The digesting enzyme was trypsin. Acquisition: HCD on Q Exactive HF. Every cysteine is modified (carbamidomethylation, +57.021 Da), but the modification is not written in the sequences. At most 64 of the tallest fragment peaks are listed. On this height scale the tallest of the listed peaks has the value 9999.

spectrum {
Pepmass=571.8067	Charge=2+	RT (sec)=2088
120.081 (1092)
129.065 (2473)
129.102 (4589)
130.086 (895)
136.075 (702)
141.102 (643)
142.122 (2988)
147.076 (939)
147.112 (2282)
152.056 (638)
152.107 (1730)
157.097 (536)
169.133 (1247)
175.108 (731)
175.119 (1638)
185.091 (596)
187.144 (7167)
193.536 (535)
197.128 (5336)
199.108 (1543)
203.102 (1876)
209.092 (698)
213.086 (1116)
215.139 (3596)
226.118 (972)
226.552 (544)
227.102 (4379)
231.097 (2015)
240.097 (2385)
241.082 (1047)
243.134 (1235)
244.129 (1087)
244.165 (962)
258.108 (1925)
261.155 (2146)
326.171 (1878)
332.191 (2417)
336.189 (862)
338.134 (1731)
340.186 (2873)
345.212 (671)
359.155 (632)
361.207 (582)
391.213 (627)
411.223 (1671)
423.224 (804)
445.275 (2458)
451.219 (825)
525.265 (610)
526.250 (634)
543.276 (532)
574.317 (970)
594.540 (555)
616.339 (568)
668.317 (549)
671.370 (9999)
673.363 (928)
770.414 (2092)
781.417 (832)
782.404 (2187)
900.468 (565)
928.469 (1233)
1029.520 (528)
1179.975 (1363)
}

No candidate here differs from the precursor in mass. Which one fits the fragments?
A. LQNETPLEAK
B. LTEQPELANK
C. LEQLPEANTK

B - LTEQPELANK. Matched b and y ion counts: 2 for A, 10 for B and 5 for C.

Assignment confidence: 99%
Labelled peaks: [(671.370, "y6"), (187.144, "a2"), (197.128, "b2-H2O"), (129.102, "y1-H2O"), (227.102, "internal-PE"), (215.139, "b2"), (340.186, "internal-PEL"), (445.275, "y4"), (332.191, "y3"), (240.097, "internal-EQ-H2O"), (147.112, "y1"), (782.404, "y7-NH3"), (261.155, "y2"), (231.097, "internal-TE"), (258.108, "internal-EQ"), (326.171, "b3-H2O"), (203.102, "internal-TE-CO"), (411.223, "internal-PELA"), (199.108, "internal-PE-CO"), (243.134, "internal-EL"), (928.469, "y8"), (213.086, "internal-TE-H2O"), (244.129, "y2-NH3"), (226.118, "internal-QP"), (574.317, "y5"), (130.086, "y1-NH3"), (336.189, "y6 2+"), (781.417, "y7-H2O"), (209.092, "internal-PE-H2O"), (359.155, "internal-TEQ"), (391.213, "y7-H2O 2+"), (525.265, "internal-PELAN"), (1029.520, "y9")]